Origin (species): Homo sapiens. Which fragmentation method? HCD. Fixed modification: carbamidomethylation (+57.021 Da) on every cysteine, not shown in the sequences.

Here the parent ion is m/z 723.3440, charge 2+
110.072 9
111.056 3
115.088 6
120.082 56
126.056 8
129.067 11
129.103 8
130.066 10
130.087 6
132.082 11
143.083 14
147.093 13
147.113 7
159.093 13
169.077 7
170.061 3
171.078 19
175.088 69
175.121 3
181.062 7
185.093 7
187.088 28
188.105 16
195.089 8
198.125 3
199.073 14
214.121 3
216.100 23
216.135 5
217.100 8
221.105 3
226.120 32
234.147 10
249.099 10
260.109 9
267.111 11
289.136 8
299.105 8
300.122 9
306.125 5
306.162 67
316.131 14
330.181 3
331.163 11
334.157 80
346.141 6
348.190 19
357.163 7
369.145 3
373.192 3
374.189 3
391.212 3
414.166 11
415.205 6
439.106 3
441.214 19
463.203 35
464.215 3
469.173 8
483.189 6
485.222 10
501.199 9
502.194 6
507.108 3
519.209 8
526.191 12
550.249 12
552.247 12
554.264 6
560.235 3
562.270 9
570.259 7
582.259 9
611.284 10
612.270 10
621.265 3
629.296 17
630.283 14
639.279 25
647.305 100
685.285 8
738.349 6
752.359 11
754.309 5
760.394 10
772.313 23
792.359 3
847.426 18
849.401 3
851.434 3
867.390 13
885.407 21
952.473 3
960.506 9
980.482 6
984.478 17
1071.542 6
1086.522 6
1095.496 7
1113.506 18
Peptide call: PQMQLSLPSDNSK at M+1 80%; alternatively PQMQ[Deamidated]LSLPSDNSK 10%
Protein: DNA replication ATP-dependent helicase/nuclease DNA2 (DNA2, P51530) | Residues: 234-246 | Species: Homo sapiens | Neutral mass: 1444.673 Da (M+1 peak)
Annotation for the leading candidate:
mz,ion
129.103,y1-18
130.087,y1-17
147.113,y1
198.125,a2
216.135,y2-18
226.120,b2
234.147,y2
300.122,int(PSD)
330.181,y3-18
331.163,y3-17
348.190,y3
357.163,b3
373.192,int(MQL)
414.166,int(PSDN)
415.205,y8-18^2
485.222,b4
501.199,int(PSDNS)
550.249,y5
629.296,y6-18
630.283,y6-17
647.305,y6
760.394,y7
847.426,y8
960.506,y9
1071.542,y10-17